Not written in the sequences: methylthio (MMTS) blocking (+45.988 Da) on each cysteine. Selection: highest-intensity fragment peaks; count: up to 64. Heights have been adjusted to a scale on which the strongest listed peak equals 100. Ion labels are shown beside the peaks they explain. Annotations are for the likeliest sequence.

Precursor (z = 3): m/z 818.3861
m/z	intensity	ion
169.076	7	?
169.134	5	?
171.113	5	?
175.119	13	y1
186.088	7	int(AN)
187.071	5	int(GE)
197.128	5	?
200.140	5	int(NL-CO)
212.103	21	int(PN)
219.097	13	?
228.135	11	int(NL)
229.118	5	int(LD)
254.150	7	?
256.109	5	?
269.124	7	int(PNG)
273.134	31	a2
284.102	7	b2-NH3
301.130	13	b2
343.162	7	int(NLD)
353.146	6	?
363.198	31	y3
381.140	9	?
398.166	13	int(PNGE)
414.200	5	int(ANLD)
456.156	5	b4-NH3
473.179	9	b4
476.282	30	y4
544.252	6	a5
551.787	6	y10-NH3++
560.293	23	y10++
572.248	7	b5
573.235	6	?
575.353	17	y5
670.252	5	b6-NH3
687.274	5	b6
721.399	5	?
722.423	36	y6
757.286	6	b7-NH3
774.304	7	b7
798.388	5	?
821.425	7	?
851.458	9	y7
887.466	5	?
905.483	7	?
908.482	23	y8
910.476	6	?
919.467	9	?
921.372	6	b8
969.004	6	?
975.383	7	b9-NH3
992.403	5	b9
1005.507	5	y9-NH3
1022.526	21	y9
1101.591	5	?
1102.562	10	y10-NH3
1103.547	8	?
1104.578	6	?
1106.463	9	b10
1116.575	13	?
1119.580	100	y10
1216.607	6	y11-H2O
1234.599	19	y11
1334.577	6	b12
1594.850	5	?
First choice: NWGDVDSFANLDPNGEFVISTR [99%]
PTMs: none
Elemental formula: C108H157N29O37
Calculated monoisotopic mass: 2452.1295 Da
Mass error: +2.8 ppm
Matched intensity: 79%
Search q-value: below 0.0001
Precursor neutral mass: 2452.136 Da
Residues whose order the peaks leave open: N1-W2, G3-D4, S20-T21

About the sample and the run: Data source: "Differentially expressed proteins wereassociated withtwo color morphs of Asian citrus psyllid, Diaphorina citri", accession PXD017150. Source species: Diaphorina citri. The protease here was trypsin. The mass spectrometer was Q Exactive.